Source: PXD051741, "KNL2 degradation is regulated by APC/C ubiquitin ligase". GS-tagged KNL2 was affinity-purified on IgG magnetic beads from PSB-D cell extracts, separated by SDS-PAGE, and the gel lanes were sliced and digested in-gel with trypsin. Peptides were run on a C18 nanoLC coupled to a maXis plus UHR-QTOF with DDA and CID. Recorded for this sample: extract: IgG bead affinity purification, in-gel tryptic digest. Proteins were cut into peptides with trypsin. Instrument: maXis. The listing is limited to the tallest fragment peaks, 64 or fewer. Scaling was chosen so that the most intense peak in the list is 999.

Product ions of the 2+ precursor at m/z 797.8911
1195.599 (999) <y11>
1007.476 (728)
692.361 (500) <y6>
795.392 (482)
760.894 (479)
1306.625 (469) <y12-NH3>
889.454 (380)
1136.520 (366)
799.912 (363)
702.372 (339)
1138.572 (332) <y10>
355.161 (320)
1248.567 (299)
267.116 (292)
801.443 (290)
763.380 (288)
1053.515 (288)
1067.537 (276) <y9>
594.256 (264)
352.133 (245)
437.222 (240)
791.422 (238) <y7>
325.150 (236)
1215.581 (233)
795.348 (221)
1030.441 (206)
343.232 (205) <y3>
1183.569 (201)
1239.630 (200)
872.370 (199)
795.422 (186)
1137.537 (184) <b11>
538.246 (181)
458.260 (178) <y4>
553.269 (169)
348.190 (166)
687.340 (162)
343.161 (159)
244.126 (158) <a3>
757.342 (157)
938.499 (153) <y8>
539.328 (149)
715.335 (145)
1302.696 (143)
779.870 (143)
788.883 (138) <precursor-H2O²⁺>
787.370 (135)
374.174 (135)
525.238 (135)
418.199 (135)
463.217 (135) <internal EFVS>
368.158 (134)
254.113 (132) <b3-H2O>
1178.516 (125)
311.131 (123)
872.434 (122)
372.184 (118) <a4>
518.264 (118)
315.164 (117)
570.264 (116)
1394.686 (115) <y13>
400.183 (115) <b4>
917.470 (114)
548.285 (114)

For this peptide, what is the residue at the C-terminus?
Lysine, i.e. K.

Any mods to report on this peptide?
No, none.

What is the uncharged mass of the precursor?
Applying (m/z − 1.00728) × 2 yields 1593.768 Da.

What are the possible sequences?
AEAQGAEFVSFDPVK - near certain, 99%

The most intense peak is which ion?
m/z 1195.599 is due to y11, that is, the last 11 residues (GAEFVSFDPVK), charge 1+.

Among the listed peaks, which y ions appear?
y3, y4, y6, y7, y8, y9, y10, y11 and y13.

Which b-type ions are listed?
b4 and b11.

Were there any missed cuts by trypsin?
None were missed.